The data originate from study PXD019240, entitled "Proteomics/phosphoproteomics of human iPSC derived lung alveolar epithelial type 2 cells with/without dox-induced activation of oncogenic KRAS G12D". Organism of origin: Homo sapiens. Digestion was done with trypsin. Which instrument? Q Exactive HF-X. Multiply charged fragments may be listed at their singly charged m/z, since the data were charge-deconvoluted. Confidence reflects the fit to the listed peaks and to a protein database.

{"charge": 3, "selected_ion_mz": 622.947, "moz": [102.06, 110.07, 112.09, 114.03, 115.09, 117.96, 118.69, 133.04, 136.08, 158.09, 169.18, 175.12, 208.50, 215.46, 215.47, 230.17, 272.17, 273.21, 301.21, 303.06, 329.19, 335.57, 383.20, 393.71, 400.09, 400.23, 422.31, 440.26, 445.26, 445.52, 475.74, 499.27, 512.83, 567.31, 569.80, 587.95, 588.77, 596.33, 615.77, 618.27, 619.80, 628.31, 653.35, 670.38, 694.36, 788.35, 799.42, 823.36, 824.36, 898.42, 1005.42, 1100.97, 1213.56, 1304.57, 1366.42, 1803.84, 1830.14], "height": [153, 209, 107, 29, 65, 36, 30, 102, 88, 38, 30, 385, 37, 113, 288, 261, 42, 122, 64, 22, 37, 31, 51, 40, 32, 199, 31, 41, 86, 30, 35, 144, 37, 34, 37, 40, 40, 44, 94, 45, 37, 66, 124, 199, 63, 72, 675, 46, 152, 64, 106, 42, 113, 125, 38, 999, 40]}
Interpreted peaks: 175.12 y1 +R; 400.23 y3 +PQ; 670.38 y6 +GGR; 799.42 y7 +E; 1304.57 y11; 301.21 b1 +[+229.1629]-A; 158.09 y1-NH3; 383.20 y3-NH3; 596.33 y5-NH3; 653.35 y6-NH3; 499.27 b3-CH4SO; 628.31 b4-CH4SO; 788.35 b5-CH4SO; 273.21 a1; 102.06 E immonium; 112.09 R-NH3 immonium; 133.04 C(cam) immonium; 230.17 tag ion
Best candidate: [+229.1629]-AM[+15.9949]DEC[+57.0215]TDEGGRPQR
P(correct): 90%
PTMs: a TMT 6/10/11-plex tag on the N-terminus, oxidation on M2 and carbamidomethylation on C5 | Molecular formula: C69[13C]4H120N23[15N]O29S2 | Calculated mass: 1865.8199 Da | Bonds covered: 6 of 13 | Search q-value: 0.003 | Source protein: Laminin subunit gamma-1 (LAMC1, P11047) | Location: 36-49 | Measured neutral mass: 1865.819 Da | Order not fixed by the main ion series: M2-D3, E4-D7, G9-R11, P12-Q13